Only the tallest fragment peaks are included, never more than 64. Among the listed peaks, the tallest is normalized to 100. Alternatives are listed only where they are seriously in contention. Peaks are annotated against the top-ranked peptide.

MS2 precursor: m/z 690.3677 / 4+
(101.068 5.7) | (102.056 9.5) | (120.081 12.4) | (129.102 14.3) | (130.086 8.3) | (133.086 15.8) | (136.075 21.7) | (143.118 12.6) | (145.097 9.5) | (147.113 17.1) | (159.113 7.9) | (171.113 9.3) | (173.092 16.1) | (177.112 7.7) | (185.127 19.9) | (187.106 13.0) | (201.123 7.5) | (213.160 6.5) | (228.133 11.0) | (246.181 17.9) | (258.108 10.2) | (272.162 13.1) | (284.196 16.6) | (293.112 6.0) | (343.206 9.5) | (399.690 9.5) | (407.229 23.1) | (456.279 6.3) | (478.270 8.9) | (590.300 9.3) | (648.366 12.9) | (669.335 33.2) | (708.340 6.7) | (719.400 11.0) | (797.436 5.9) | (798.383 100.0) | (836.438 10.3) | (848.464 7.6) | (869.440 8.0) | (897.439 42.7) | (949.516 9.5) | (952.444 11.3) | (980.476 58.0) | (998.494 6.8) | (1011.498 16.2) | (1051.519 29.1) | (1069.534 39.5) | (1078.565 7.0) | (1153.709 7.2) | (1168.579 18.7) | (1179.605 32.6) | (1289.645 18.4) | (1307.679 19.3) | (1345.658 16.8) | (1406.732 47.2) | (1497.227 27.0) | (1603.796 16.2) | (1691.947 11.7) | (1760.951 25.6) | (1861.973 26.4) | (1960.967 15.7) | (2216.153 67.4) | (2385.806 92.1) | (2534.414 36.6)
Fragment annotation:
- y_1 +K, 147.11
- y_2 +V, 246.18
- y_6, 708.34
- y_7 +K, 836.44
- y_8 +L, 949.52
- y_9 +E, 1078.57
- y_10 +T, 1179.61
- y_10(2+), 590.30
- y_11 +Q, 1307.68
- y_12 +V, 1406.73
- y_16, 1760.95
- b_2 +SV, 187.11
- b_3 +R, 343.21
- b_6 +PND, 669.34
- b_7 +E, 798.38
- b_7(2+), 399.69
- b_8 +V, 897.44
- b_9 +T, 998.49
- b_10 +A, 1069.53
- b_11 +V, 1168.58
- y_1-H2O, 129.10
- y_1-NH3, 130.09
- y_11-H2O, 1289.65
- b_9-H2O, 980.48
- b_10-H2O, 1051.52
- a_2, 159.11
- a_8, 869.44
- internal AV-CO, 143.12
- internal TA-CO, 145.10
- internal AV, 171.11
- internal TA, 173.09
- internal LA, 185.13
- internal VT, 201.12
- internal VL, 213.16
- internal VQ, 228.13
- internal VTA, 272.16
- internal AVL, 284.20
- E immonium, 102.06
Candidates, best first:
1. SVRPNDEVTAVLAVQTELKECMVVK (90%)
Neutral mass: 2757.442 Da

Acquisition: The peptides come from proteins digested with trypsin. Instrument of acquisition: Q Exactive.